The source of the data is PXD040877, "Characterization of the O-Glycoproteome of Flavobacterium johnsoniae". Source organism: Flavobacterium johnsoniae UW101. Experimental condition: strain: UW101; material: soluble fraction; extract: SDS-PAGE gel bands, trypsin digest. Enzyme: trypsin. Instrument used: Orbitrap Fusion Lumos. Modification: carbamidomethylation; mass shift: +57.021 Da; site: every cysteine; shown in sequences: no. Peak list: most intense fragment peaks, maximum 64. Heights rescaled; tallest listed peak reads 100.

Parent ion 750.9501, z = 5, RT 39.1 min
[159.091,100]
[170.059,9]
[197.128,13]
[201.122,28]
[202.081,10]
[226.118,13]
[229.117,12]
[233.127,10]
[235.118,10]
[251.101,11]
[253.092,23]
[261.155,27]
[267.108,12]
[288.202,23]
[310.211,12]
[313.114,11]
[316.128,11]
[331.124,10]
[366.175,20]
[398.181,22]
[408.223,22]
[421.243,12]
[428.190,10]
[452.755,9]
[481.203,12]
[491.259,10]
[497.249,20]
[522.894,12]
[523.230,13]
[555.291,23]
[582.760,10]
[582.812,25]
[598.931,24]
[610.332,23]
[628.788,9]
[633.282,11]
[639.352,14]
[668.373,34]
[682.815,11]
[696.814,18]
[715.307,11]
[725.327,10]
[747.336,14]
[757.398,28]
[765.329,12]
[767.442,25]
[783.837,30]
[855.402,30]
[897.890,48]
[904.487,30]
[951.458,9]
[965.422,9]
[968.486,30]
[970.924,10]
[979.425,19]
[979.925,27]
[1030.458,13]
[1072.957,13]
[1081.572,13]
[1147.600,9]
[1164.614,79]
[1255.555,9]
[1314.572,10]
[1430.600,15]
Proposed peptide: VEHDYTERPGAHTWDYWENSLPYHVLFFNK [high, 99%]
Elemental formula: C176H236N44O49; Calculated mass: 3749.7328 Da; Share of listed intensity explained: 66%; Bond coverage: 18 of 29; Taxon: Flavobacterium johnsoniae; Order not shown by the fragments: V1-E2, Y5-R8, P9-A11, W14-D15, E18-S20, P22-Y23, N29-K30
Interpreted peaks:
261.155	y2
408.223	y3
555.291	y4
668.373	y5
767.442	y6
452.755	y7^2
1164.614	y9
582.812	y9^2
639.352	y10^2
229.117	b2
366.175	b3
481.203	b4
1030.458	b8
1255.555	b11
696.814	b12^2
747.336	b13^2
897.890	b15^2
598.931	b15^3
979.425	b16^2
715.307	b17^3
1147.600	y9-NH3
201.122	a2
202.081	NS internal
226.118	PGA internal
253.092	HD internal
267.108	EH internal
313.114	ENS-H2O internal
316.128	WE internal
331.124	ENS internal
398.181	PYH internal
497.249	PYHV internal
610.332	PYHVL internal
757.398	PYHVLF internal
159.091	immonium W
979.925	b16^2 13C